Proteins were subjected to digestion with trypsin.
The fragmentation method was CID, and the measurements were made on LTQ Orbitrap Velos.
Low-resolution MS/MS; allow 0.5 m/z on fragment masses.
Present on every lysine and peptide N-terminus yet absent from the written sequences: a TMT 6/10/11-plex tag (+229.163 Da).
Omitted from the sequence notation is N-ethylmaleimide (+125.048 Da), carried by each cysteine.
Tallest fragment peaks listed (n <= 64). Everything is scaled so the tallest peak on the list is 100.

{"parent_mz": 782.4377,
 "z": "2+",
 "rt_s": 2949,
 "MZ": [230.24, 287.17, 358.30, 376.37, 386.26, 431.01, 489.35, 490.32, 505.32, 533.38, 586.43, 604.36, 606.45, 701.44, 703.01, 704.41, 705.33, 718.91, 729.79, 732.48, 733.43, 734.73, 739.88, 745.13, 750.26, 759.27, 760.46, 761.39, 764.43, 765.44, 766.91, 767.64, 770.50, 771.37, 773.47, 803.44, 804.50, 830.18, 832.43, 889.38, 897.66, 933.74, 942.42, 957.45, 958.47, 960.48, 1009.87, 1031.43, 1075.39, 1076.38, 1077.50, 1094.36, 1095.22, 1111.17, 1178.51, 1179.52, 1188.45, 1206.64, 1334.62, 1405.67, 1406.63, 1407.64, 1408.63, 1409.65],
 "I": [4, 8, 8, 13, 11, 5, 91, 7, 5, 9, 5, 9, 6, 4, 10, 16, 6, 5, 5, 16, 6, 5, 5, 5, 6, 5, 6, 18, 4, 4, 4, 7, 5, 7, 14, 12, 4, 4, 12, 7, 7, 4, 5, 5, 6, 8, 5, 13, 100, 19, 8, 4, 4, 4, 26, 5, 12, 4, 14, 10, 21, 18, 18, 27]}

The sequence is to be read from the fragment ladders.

The precursor is at m/z 782.4377, its charge is 2+, and its neutral mass is 1562.861 Da.

Reading from the C-terminal end, the y series starts at water plus a proton (19.018):
y1 376.37: +357.35 = K(+229.16)
y2 489.35: +112.98 = L/I
y3 604.36: +115.01 = D
y ion 732.48: +128.12 = perhaps Q, or A + G (order unknown)
y ion 803.44: +70.96 = A
y ion 1031.43: +227.99 = C(+125.05)
y ion 1178.51: +147.08 = F
From the last y ion to the whole peptide (MH+): 385.36 = perhaps R, or G + V, after taking off the terminal +229.16 (order unknown)

b ladder, read from the N-terminal end, beginning with a proton (1.007):
b1 287.17: +286.16 = G with the terminal +229.16
b2 386.26: +99.09 = V
b3 533.38: +147.12 = F
b4 761.39: +228.01 = C(+125.05)
b5 832.43: +71.04 = A
b6 889.38: +56.95 = G
b7 960.48: +71.10 = A
b8 1075.39: +114.91 = D
b9 1188.45: +113.06 = L/I
MH+ minus water minus the last b ion: 357.41 = K(+229.16)

The matched peptide reads GVFCAGADLK and has a calculated mass of 1562.853 Da. Telling L from I takes more than these masses.

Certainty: near certain, 99%
Explained peaks: 376.37 is y1 +K, 489.35 is y2 +L, 604.36 is y3 +D, 732.48 is y5 +GA, 803.44 is y6 +A, 1031.43 is y7 +C, 1178.51 is y8 +F, 287.17 is b1 +G, 386.26 is b2 +V, 533.38 is b3 +F, 761.39 is b4 +C, 832.43 is b5 +A, 889.38 is b6 +G, 960.48 is b7 +A, 1075.39 is b8 +D, 1188.45 is b9 +L, 586.43 is y3-H2O, 942.42 is b7-H2O, 505.32 is a3, 358.30 is a2 or y1-H2O, 773.47 is prec-H2O²⁺, 490.32 is y2+i, 1076.38 is b8+i, 1179.52 is y8+i